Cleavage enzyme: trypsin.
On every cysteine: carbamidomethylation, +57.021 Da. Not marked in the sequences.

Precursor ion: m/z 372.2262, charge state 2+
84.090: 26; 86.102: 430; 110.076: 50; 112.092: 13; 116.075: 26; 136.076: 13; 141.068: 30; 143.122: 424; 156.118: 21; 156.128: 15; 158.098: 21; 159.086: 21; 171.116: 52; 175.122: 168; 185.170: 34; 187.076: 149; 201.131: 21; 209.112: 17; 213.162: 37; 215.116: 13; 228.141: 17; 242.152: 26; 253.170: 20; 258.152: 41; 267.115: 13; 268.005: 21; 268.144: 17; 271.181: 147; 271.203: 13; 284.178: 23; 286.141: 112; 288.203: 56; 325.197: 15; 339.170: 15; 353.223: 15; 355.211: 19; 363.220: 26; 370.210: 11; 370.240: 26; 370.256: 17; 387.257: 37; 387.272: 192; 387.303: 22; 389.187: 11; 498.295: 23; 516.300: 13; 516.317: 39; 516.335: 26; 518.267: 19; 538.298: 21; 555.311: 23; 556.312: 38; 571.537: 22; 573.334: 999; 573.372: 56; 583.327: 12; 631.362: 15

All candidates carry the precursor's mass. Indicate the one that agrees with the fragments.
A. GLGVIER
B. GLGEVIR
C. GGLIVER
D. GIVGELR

Final answer: B, GLGEVIR. Matched b and y ion counts: 3 for A, 5 for B, 2 for C and 3 for D.

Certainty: 0.99
Fragment matches: 175.122 = y1, 288.203 = y2, 387.272 = y3, 516.317 = y4, 573.334 = y5, 271.181 = y2-NH3, 370.240 = y3-NH3, 498.295 = y4-H2O, 556.312 = y5-NH3, 339.170 = b4-H2O, 363.220 = precursor-H2O++, 213.162 = VI internal, 286.141 = GEV internal